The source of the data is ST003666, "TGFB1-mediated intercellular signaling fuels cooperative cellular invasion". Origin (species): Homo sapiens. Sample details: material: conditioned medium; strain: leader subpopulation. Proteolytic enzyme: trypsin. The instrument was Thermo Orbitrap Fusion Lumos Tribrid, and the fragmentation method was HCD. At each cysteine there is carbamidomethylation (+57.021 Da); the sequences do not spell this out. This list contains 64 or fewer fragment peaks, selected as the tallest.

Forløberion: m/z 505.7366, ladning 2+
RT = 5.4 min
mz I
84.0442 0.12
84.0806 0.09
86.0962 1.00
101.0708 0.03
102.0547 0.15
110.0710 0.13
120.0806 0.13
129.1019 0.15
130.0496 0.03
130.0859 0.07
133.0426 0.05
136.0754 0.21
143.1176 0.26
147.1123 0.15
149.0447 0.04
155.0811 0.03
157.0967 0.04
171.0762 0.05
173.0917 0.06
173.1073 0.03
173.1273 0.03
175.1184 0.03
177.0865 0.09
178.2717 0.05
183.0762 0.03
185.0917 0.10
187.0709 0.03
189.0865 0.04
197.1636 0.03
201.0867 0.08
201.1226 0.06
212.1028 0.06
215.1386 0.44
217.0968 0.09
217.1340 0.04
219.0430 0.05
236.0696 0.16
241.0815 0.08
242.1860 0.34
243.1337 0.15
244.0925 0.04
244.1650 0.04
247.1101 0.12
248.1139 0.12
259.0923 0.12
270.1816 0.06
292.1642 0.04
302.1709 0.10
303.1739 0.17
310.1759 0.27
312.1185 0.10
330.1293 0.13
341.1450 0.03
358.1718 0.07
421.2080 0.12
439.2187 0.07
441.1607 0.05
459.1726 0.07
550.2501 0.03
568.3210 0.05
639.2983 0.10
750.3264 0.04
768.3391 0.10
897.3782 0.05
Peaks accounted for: 147.1123 y1 +K | 310.1759 y2 +Y | 439.2187 y3 +E | 639.2983 y5 +AE | 768.3391 y6 +E | 897.3782 y7 +E | 243.1337 b2 +LE | 129.1019 y1-H2O | 130.0859 y1-NH3 | 292.1642 y2-H2O | 421.2080 y3-H2O | 550.2501 y4-H2O | 750.3264 y6-H2O | 215.1386 a2 | 173.0917 int EA-CO | 183.0762 int EA-H2O | 201.0867 int EA | 241.0815 int EE-H2O | 259.0923 int EE | 312.1185 int EEA-H2O | 330.1293 int EEA | 459.1726 int EEAE | 84.0442 immonium E-H2O | 84.0806 immonium K-NH3 | 86.0962 immonium L/I | 102.0547 immonium E | 136.0754 immonium Y
Proposed peptide: LEEAEEYK, probability 0.99
Molecular formula: C44H67N9O18; Mass error: -1.7 ppm; Intensity explained: 58%; Cleavages seen: 6 of 7; Protein match: Tubulin-specific chaperone A (TBCA, O75347); Position in protein: 88-95; Neutral mass: 1009.459 Da; Peptide ends: one end was not made by the enzyme; Order taken from the database: A4-E5